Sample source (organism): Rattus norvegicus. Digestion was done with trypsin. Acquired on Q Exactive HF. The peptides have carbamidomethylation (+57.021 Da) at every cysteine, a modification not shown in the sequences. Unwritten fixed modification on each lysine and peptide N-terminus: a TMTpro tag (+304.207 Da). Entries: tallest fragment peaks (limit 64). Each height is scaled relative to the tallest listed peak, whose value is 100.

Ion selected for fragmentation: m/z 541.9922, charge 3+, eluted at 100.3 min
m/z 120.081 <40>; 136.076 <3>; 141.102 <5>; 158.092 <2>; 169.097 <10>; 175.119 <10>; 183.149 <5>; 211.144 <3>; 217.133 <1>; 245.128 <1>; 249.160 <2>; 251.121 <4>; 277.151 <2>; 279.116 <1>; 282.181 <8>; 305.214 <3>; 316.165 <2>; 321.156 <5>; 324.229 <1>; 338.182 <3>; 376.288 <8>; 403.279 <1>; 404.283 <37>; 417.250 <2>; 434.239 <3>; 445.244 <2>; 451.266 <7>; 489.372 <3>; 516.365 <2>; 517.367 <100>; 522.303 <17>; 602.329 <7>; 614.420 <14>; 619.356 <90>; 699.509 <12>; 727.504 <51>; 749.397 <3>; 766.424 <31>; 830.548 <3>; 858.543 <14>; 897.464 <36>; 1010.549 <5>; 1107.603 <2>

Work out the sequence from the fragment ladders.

Neutral mass 1622.955 Da (precursor m/z 541.9922, 3+).

With water plus a proton (19.018) as the starting point, the y ladder from the C-terminus reads:
y1 175.119: +156.101 = R
y2 338.182: +163.063 = Y
y3 451.266: +113.084 = L/I
y4 522.303: +71.037 = A
y5 619.356: +97.053 = P
y6 766.424: +147.068 = F
y7 897.464: +131.040 = M
y8 1010.549: +113.085 = L/I
y9 1107.603: +97.054 = P
Interval from the last y ion to the full peptide (MH+): 516.36 = a gap, perhaps L/I + V, after taking off the terminal +304.21

b ions, from the N-terminus, starting at a proton (1.007):
b1 404.283: +403.276 = V with the terminal +304.21
b2 517.367: +113.084 = L/I
b3 614.420: +97.053 = P
b4 727.504: +113.084 = L/I
b5 858.543: +131.039 = M

The spectrum is assigned to VLPIMFPALYR, calculated mass 1622.954 Da. The masses do not tell L from I, so that choice is not read from the ladders.

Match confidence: firm
Peak annotations:
ion	m/z
b2	517.367
y5	619.356
b4	727.504
Imm-F	120.081
b1	404.283
y7	897.464
y6	766.424
y4	522.303
b5	858.543
b3	614.420
a4	699.509
int(PA)	169.097
y1	175.119
int(PAL)	282.181
a1	376.288
y3	451.266
y5-NH3	602.329
y2-NH3	321.156
int(PA-CO)	141.102
y8	1010.549
int(LP-CO)	183.149
int(MF-CO)	251.121
cleaved tag	305.214
y3-NH3	434.239
a5	830.548
a2	489.372
y2	338.182
Imm-Y	136.076
int(LP)	211.144
y6-NH3	749.397
int(FPA)	316.165
y1-NH3	158.092
y9	1107.603
int(PALY)	445.244
int(FP)	245.128
int(MF)	279.116
int(FP-CO)	217.133
int(LPI)	324.229